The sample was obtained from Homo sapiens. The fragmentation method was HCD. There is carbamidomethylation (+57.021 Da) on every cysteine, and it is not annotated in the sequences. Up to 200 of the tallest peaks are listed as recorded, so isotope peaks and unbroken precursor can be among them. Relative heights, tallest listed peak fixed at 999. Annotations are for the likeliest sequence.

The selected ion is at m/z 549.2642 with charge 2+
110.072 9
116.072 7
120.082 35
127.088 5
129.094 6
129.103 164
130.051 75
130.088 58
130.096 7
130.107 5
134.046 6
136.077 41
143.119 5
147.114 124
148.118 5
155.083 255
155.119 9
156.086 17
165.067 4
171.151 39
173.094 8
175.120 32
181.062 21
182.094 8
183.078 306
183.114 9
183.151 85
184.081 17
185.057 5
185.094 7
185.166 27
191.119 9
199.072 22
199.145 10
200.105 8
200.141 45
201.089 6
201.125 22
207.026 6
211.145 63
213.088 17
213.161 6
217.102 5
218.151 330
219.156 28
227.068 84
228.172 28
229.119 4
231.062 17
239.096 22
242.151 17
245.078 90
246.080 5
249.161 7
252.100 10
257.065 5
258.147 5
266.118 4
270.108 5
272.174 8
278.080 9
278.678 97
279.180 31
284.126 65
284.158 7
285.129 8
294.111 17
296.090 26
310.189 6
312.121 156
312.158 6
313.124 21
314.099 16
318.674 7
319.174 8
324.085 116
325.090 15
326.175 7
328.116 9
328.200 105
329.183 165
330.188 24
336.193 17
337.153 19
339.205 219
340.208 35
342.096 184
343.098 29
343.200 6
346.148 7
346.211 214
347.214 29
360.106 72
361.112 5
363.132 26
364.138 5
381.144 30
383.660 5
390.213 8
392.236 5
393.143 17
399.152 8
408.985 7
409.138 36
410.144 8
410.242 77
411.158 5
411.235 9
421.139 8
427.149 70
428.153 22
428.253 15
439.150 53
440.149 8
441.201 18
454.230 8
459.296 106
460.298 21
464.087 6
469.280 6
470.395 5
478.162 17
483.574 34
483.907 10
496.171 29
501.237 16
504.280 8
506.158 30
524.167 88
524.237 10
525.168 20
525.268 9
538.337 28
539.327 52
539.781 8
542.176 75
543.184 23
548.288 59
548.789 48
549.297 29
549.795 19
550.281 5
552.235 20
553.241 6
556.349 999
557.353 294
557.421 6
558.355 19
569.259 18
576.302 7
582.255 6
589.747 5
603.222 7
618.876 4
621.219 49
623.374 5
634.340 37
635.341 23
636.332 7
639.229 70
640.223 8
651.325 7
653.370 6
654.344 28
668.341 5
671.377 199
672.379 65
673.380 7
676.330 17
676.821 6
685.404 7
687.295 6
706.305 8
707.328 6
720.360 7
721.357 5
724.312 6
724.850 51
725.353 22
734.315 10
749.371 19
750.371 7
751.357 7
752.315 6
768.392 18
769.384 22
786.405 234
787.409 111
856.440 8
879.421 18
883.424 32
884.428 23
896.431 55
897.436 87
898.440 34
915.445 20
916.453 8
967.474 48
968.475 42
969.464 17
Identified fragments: y1 147.114 | y2 218.151 | y3 346.211 | y4 459.296 | y5 556.349 | y5++ 278.678 | y6 671.377 | y6++ 336.193 | y7 786.405 | y8 915.445 | b2 183.078 | b3 312.121 | b4 427.149 | b5 542.176 | b6 639.229 | b7 752.315 | y1-H2O 129.103 | y1-NH3 130.088 | y2-H2O 200.141 | y2-NH3 201.125 | y3-H2O 328.200 | y3-NH3 329.183 | y5-NH3 539.327 | y6-H2O 653.370 | y6-NH3 654.344 | y7-H2O 768.392 | y7-NH3 769.384 | y8-H2O 897.436 | y9-NH3 969.464 | b2-H2O 165.067 | b3-H2O 294.111 | b4-H2O 409.138 | b5-H2O 524.167 | b6-H2O 621.219 | a2 155.083 | a3 284.126 | a4 399.152 | int. AE-CO 173.094 | int. PL-CO 183.151 | int. DP-CO 185.094 | int. QA 200.105 | int. AE 201.089 | int. PL 211.145 | int. DP 213.088 | int. ED-H2O 227.068 | int. DD 231.062 | int. LQ 242.151 | int. ED 245.078 | int. DPL 326.175 | int. DDP 328.116 | int. PLQ 339.205 | int. EDD-H2O 342.096 | int. EDD 360.106 | int. PLQA 410.242 | int. DDPL 441.201 | int. DPLQ 454.230 | y1 isotope 148.118 | a2 isotope 156.086 | b2 isotope 184.081 | y2 isotope 219.156 | int. ED isotope 246.080 | y5++ isotope 279.180 | a3 isotope 285.129 | b3 isotope 313.124 | y3-NH3 isotope 330.188 | int. PLQ isotope 340.208 | int. EDD-H2O isotope 343.098 | y3 isotope 347.214 | int. EDD isotope 361.112 | b4-H2O isotope 410.144 | b4 isotope 428.153 | y4 isotope 460.298 | b5-H2O isotope 525.168 | b5 isotope 543.184 | y5 isotope 557.353 | y5 2nd isotope 558.355 | y6 isotope 672.379 | y6 2nd isotope 673.380 | y7 isotope 787.409 | y8-H2O isotope 898.440 | y8 isotope 916.453
Proposed peptide: [Gln->pyro-Glu]-QAEDDPLQAK [firm]
Molecular formula: C46H72N12O19; Calculated monoisotopic mass: 1096.5037 Da; Precursor error: +9.3 ppm; Intensity explained: 76%; Bonds covered: 8 of 9; Protein match: Defensin-6 (DEFA6, Q01524); Protein positions: 23-32; Precursor neutral mass: 1096.514 Da; Order taken from the database: Q1-A2